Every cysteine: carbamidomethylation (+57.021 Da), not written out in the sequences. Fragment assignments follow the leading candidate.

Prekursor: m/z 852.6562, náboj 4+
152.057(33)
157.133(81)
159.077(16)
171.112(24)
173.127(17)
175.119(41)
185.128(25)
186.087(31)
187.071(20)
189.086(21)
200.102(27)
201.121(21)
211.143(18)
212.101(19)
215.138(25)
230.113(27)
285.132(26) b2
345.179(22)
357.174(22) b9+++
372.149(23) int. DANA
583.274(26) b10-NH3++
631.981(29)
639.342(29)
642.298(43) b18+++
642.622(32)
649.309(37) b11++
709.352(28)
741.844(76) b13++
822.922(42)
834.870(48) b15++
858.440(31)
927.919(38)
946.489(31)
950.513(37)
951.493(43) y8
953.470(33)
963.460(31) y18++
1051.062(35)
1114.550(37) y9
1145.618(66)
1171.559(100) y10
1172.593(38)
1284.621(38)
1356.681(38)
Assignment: HFFGQFHPALDANADANAQALGYENGYDLIK 0.90
Modified residues: none
Bonds covered: 9 of 30
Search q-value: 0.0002
From protein: Oligopeptide ABC transporter, periplasmic oligopeptide-binding protein (SPO0706, Q5LVJ5)
Residues: 238-268
Protein's organism: Ruegeria pomeroyi

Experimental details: The study covers Alteromonas macleodii and Ruegeria pomeroyi DSS-3. The sample: strain: DSS-3; material: cells; medium: glucose + acetate. The digest was prepared with trypsin. These spectra were measured on Orbitrap Fusion.